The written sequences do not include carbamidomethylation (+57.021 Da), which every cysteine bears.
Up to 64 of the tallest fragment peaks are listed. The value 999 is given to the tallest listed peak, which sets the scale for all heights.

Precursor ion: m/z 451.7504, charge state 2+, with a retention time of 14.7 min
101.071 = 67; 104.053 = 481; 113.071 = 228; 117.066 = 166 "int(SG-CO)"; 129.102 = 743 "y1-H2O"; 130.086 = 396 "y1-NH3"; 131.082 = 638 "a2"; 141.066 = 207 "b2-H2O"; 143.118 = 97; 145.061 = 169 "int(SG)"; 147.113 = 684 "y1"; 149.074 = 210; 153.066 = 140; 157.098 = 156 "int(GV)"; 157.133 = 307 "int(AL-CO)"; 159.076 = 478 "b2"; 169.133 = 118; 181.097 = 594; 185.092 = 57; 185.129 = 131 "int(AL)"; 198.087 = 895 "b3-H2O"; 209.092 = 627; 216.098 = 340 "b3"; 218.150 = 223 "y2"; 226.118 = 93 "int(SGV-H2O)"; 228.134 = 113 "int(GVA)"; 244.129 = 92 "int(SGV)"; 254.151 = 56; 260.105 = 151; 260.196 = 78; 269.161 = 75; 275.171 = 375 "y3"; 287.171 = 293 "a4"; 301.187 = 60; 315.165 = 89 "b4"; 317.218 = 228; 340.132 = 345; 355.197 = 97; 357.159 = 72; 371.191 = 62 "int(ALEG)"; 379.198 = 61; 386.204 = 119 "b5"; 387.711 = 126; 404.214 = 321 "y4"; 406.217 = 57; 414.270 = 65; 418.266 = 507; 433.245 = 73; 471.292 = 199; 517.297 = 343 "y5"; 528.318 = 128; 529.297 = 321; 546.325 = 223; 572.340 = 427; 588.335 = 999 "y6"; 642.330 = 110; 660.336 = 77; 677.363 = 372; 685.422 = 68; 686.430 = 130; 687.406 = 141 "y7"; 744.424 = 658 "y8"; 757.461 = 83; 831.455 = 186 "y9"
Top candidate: ASGVALEGAK
Reliability: 0.99
Other candidates: -
PTMs: none | Formula: C38H67N11O14 | Backbone bonds with an ion: 9 of 9 | Observed mass: 901.486 Da

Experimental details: Cleaved with trypsin. Mass spectrometer: Q Exactive HF. Fragmentation method: HCD.